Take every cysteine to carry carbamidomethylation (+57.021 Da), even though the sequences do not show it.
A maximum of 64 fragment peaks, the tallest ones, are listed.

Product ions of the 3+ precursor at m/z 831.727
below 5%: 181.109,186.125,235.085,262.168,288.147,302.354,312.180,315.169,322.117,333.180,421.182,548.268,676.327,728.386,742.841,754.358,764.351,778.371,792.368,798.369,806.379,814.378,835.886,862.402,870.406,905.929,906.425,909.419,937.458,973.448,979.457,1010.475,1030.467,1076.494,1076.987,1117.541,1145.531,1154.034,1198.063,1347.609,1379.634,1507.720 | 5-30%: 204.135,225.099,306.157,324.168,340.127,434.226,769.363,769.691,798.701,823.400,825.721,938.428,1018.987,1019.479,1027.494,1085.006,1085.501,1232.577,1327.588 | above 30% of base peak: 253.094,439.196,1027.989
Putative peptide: VSHDPFAQQRPYEN[+0.9840]FQNTEGK (firm, 99%)
Calculated monoisotopic mass: 2492.1357 Da
Intensity explained: 82%
Bonds covered: 17 of 20
Species: Homo sapiens
Neutral mass: 2492.159 Da
Annotation: 204.135 = y2 | 333.180 = y3 | 434.226 = y4 | 548.268 = y5 | 676.327 = y6 | 823.400 = y7 | 938.428 = y8 | 1327.588 = y11 | 806.379 = y13++ | 870.406 = y14++ | 905.929 = y15++ | 979.457 = y16++ | 1027.989 = y17++ | 1085.501 = y18++ | 1154.034 = y19++ | 769.691 = y19+++ | 798.701 = y20+++ | 324.168 = b3 | 439.196 = b4 | 754.358 = b7 | 1010.475 = b9 | 778.371 = b13++ | 835.886 = b14++ | 909.419 = b15++ | 973.448 = b16++ | 1030.467 = b17++ | 1145.531 = b19++ | 186.125 = y2-H2O | 315.169 = y3-H2O | 1018.987 = y17-H2O++ | 1019.479 = y17-NH3++ | 1076.494 = y18-H2O++ | 1076.987 = y18-NH3++ | 306.157 = b3-H2O | 421.182 = b4-H2O | 769.363 = b13-H2O++ | 825.721 = p-H2O+++ | 225.099 = int(SH) | 253.094 = int(HD) | 322.117 = int(SHD-H2O) | 340.127 = int(SHD) | 728.386 = int(PFAQQR) | 906.425 = y15++ iso1

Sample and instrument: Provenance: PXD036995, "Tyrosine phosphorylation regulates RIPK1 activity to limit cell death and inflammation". The sample analysed here came from Homo sapiens. The study asks how tyrosine phosphorylation of RIPK1 regulates TNF-induced cell death and inflammation. For the proteomics part, Flag-tagged human RIPK1 was overexpressed in HEK293T cells and immunoprecipitated to identify associated proteins, including candidate kinases, by LC-MS/MS of excised gel bands. The enzyme used for digestion was trypsin. Fragmentation was carried out by HCD, with Orbitrap Fusion as the instrument.